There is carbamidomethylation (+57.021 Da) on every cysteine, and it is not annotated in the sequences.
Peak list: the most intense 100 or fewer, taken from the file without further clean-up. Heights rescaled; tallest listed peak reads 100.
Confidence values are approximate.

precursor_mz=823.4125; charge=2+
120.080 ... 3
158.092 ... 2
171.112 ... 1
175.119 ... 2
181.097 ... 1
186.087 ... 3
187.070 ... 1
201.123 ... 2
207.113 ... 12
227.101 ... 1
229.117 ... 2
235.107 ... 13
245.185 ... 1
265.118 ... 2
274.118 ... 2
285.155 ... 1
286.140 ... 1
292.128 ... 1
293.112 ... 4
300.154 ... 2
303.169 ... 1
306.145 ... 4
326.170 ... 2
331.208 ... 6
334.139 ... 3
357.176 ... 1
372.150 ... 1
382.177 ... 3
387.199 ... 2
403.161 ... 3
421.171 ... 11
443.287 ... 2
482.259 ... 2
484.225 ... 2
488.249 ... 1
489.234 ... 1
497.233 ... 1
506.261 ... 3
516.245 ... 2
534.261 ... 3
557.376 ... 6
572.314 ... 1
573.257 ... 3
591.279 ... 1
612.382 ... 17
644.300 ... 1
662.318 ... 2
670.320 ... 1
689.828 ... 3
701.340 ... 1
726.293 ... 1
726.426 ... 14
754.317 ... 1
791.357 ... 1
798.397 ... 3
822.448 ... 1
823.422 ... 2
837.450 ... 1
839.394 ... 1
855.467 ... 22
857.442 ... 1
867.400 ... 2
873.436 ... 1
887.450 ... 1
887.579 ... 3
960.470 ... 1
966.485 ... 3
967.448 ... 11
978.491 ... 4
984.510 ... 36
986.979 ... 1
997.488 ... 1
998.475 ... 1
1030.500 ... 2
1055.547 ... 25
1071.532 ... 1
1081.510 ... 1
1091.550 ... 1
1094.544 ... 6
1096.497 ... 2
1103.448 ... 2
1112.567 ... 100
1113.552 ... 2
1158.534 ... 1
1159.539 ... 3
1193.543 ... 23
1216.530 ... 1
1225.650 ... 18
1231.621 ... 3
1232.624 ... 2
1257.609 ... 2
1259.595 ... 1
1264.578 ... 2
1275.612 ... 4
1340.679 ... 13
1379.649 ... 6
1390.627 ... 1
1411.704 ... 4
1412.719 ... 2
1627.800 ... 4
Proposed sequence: SFADLGAEENPALGVR (99%)
Error: -0.2 ppm
Share of listed intensity explained: 67%
Bond coverage: 11 of 15
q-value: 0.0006
Precursor neutral mass: 1644.810 Da
Cleavage: one end was not made by the enzyme
Peak identities: 120.080 = imm F; 158.092 = y1-17; 171.112 = int. LG; 175.119 = y1; 187.070 = int. AD; 201.123 = int. DL-28; 207.113 = a2; 229.117 = int. DL; 235.107 = b2; 286.140 = int. DLG; 300.154 = int. ADL; 306.145 = b3; 331.208 = y3; 334.139 = int. FAD; 357.176 = int. ADLG; 403.161 = b4-18; 421.171 = b4; 506.261 = a5; 516.245 = b5-18; 534.261 = b5; 591.279 = b6; 612.382 = y6; 644.300 = b7-18; 662.318 = b7; 726.426 = y7; 791.357 = b8; 837.450 = y8-18; 855.467 = y8; 984.510 = y9; 1055.547 = y10; 1112.567 = y11; 1225.650 = y12; 1340.679 = y13; 1411.704 = y14; 1412.719 = y14 M+1

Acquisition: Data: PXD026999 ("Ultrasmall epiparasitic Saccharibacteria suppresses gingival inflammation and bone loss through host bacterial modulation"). The sample comes from Schaalia odontolytica. Sample conditions: material: cell wall; medium: brain heart infusion (BHI) broth; time: 24 h growth; extract: mutanolysin-released cell wall proteins. Cleavage enzyme: trypsin. Instrument for these spectra: Orbitrap Fusion.